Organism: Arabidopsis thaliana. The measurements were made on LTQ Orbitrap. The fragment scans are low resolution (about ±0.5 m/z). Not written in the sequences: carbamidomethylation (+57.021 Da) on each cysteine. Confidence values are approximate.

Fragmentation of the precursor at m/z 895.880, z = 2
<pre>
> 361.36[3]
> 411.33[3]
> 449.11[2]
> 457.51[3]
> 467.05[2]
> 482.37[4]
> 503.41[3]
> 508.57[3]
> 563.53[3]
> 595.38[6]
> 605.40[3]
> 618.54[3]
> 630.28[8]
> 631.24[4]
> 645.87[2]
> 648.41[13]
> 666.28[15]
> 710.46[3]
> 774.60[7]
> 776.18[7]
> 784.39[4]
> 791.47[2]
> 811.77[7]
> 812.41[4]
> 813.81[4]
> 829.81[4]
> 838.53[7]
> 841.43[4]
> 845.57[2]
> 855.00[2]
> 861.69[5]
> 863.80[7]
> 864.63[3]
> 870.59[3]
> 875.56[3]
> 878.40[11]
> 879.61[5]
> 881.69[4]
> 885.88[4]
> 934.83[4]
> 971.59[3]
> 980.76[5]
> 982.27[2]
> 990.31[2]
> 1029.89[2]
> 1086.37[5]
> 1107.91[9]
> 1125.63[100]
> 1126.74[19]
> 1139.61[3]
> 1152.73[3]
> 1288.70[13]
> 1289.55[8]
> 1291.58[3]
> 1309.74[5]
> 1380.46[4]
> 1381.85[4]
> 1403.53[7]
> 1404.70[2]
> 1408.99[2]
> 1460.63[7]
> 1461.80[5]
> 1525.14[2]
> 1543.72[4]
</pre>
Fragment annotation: 411.33 is y(3) | 482.37 is y(4) | 595.38 is y(5) | 710.46 is y(6) | 971.59 is y(8) | 1125.63 is y(10) | 563.53 is y(10)++ | 1288.70 is y(11) | 1460.63 is y(13) | 774.60 is y(14)++ | 838.53 is y(16)++ | 503.41 is b(6) | 666.28 is b(7) | 1309.74 is b(13) | 1543.72 is b(15) | 648.41 is b(7)-H2O | 1291.58 is b(13)-H2O | 1126.74 is y(10) isotope | 1289.55 is y(11) isotope | 1461.80 is y(13) isotope
Peptide call: N[+0.9840]GASGDYPGCTDLAYTK
Estimated probability: 0.99
PTMs: deamidation on N1
Molecular formula: C75H111N19O30S
Monoisotopic mass: 1789.7465 Da
Bonds covered: 11 of 16
Species: Arabidopsis thaliana
Measured neutral mass: 1789.745 Da
Order not fixed by the main ion series: G2-A3, G5-D6, P8-G9, C10-T11, T16-K17